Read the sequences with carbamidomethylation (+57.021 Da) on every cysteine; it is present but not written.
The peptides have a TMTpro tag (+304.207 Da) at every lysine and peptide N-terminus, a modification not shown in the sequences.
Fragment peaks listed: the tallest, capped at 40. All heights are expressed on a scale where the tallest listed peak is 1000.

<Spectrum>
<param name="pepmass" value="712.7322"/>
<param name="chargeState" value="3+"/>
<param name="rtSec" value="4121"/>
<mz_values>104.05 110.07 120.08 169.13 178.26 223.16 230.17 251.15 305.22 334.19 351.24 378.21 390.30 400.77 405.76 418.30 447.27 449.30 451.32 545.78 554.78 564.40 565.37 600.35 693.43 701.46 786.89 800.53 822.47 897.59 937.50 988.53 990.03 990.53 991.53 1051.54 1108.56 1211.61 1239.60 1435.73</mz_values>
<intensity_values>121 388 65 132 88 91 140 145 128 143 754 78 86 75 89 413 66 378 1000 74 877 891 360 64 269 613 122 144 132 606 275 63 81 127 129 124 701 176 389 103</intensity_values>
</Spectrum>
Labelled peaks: y1 +K (451.32), y2 +L (564.40), y3 +H (701.46), y3^2 (351.24), y4 +V (800.53), y4^2 (400.77), y5 +P (897.59), y5^2 (449.30), y8^2 +NGM (600.35), b1 +L (418.30), b2 +F (565.37), b3 +Q (693.43), b4 +E (822.47), b5 +D (937.50), b6 +N (1051.54), b7 +G (1108.56), b8 +M (1239.60), b10 +PV (1435.73), b11^2 +H (786.89), a1 (390.30), a8 (1211.61), internal HL-CO (223.16), internal HL (251.15), internal PVH (334.19), internal PVHL (447.27), Imm-M (104.05), Imm-H (110.07), Imm-F (120.08), whole tag (305.22)
Candidate: LFQEDNGMPVHLK
How sure: near certain
Chemical formula: C84[13C]14H156N20[15N]4O26S
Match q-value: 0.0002
Species: Mus musculus
Order not shown by the fragments: none

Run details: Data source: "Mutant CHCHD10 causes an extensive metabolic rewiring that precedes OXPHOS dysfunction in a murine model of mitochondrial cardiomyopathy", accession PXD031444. In terms of species, the sample is from Mus musculus. Recorded for this sample: material: heart. Digestion was done with trypsin. Note that the data were acquired on Orbitrap Fusion Lumos with HCD fragmentation.